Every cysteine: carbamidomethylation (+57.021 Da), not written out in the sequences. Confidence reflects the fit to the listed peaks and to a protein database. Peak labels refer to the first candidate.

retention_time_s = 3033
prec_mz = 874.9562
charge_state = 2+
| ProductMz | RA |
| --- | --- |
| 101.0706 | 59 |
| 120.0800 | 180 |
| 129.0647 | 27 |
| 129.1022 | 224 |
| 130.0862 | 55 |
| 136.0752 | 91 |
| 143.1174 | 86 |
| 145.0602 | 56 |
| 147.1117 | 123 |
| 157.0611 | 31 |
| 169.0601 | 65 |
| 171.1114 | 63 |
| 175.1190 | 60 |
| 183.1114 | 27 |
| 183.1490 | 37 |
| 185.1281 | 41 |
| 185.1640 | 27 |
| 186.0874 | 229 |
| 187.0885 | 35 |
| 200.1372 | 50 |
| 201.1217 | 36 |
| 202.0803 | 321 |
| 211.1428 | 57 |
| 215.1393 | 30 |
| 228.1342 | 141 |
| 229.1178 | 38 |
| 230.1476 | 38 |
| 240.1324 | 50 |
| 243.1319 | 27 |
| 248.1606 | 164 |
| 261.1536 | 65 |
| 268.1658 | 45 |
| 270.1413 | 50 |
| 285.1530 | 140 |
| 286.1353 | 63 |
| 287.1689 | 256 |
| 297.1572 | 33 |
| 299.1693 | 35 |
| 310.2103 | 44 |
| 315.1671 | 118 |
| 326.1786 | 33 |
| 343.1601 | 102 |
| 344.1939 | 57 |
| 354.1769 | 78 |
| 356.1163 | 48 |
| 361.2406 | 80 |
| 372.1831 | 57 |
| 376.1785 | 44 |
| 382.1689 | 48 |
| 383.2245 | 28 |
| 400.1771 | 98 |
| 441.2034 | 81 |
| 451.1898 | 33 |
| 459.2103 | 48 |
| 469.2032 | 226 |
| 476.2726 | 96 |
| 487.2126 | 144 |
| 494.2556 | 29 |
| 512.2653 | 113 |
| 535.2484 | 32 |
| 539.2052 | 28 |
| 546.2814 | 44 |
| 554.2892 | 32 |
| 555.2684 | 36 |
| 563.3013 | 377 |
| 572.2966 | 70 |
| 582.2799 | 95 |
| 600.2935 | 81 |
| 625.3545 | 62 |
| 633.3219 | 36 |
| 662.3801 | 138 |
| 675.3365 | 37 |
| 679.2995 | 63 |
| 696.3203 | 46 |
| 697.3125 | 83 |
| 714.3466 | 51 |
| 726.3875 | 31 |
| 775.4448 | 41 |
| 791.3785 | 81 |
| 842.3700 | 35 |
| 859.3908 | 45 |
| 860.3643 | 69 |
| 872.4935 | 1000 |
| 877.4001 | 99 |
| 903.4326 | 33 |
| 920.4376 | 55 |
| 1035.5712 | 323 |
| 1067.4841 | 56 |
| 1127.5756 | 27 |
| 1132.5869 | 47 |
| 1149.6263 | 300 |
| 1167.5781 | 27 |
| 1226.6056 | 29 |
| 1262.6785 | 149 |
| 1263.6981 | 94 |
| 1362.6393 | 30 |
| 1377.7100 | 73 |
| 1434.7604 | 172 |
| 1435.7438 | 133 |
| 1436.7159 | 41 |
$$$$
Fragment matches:
* 147.1117 = y1
* 248.1606 = y2
* 361.2406 = y3
* 476.2726 = y4
* 563.3013 = y5
* 662.3801 = y6
* 775.4448 = y7
* 872.4935 = y8
* 1035.5712 = y9
* 1149.6263 = y10
* 1262.6785 = y11
* 1377.7100 = y12
* 1434.7604 = y13
* 145.0602 = b2
* 202.0803 = b3
* 315.1671 = b4
* 372.1831 = b5
* 487.2126 = b6
* 600.2935 = b7
* 714.3466 = b8
* 877.4001 = b9
* 129.1022 = y1-H2O
* 130.0862 = y1-NH3
* 230.1476 = y2-H2O
* 546.2814 = y5-NH3
* 1132.5869 = y10-NH3
* 297.1572 = b4-H2O
* 354.1769 = b5-H2O
* 469.2032 = b6-H2O
* 582.2799 = b7-H2O
* 696.3203 = b8-H2O
* 697.3125 = b8-NH3
* 859.3908 = b9-H2O
* 860.3643 = b9-NH3
* 287.1689 = a4
* 344.1939 = a5
* 143.1174 = int(GL-CO)
* 171.1114 = int(GL)
* 183.1490 = int(PL-CO)
* 200.1372 = int(LN-CO)
* 201.1217 = int(DL-CO)
* 211.1428 = int(PL)
* 215.1393 = int(IT)
* 228.1342 = int(LN)
* 229.1178 = int(DL)
* 285.1530 = int(GGLG)
* 310.2103 = int(PLV)
* 343.1601 = int(DLN)
* 512.2653 = int(PLVSD)
* 625.3545 = int(PLVSDI)
* 136.0752 = imm Y
Candidate: SGGLGDLNYPLVSDITK (0.99)
Modified residues: none
Molecular formula: C77H125N19O27
Calculated mass: 1747.8992 Da
Precursor error: -0.8 ppm
Matched intensity: 71%
Bonds covered: 15 of 16
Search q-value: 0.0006
Observed mass: 1747.898 Da
Order not fixed by the main ion series: S1-G2

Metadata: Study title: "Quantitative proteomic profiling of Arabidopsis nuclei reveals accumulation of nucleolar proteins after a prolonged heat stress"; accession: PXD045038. Species: Arabidopsis thaliana. Sample details: strain: Col-0; material: seedling nuclei; time: 15-day-old seedlings; medium: MS medium with 1% sucrose; extract: nuclear protein extract. The protease used was trypsin. The spectra were recorded on Q Exactive Plus.